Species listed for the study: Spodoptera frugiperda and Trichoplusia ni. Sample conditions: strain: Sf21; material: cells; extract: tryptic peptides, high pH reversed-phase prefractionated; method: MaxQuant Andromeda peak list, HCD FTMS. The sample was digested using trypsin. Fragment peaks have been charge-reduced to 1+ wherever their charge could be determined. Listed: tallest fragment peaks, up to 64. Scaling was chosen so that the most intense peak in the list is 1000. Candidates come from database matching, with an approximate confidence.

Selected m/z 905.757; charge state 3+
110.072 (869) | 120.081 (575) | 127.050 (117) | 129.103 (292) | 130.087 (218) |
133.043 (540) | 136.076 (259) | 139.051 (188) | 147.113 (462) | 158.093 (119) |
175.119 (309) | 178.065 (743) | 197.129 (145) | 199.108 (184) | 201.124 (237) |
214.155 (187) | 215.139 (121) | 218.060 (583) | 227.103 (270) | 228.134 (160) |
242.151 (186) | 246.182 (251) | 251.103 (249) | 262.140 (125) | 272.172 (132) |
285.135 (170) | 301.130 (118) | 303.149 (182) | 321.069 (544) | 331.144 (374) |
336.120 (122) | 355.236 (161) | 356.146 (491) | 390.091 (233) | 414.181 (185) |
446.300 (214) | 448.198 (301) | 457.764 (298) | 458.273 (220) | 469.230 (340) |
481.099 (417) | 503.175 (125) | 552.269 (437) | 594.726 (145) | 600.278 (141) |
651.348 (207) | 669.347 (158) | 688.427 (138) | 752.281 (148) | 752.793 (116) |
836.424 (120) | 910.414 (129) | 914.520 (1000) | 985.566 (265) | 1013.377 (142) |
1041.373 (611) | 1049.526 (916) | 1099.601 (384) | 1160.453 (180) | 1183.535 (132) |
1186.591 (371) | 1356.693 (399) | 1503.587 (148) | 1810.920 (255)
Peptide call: C[+57.0215]C[+57.0215]C[+57.0215]LFYHFLSDINAPEELTVVK 99%
Chemical formula: C121H183N29O36S3; Theoretical neutral mass: 2714.2543 Da; Intensity explained: 56%; Bonds covered: 12 of 21
Fragment ions: H immonium 110.072, F immonium 120.081, y1-H2O 129.103, y1-NH3 130.087, a1 133.043, Y immonium 136.076, y1 147.113, PE-CO internal 199.108, LS internal 201.124, y4-NH3 2+ 215.139, PE internal 227.103, IN internal 228.134, y2 246.182, HF internal 285.135, YH internal 301.130, b2 321.069, PEE internal 356.146, y4 446.300, FYH internal 448.198, y8 2+ 457.764, PEEL internal 469.230, b3 481.099, b8 2+ 594.726, PEELTV internal 669.347, y6 688.427, y8 914.520, y9 985.566, a7 1013.377, b7 1041.373, y10 1099.601, b11 1503.587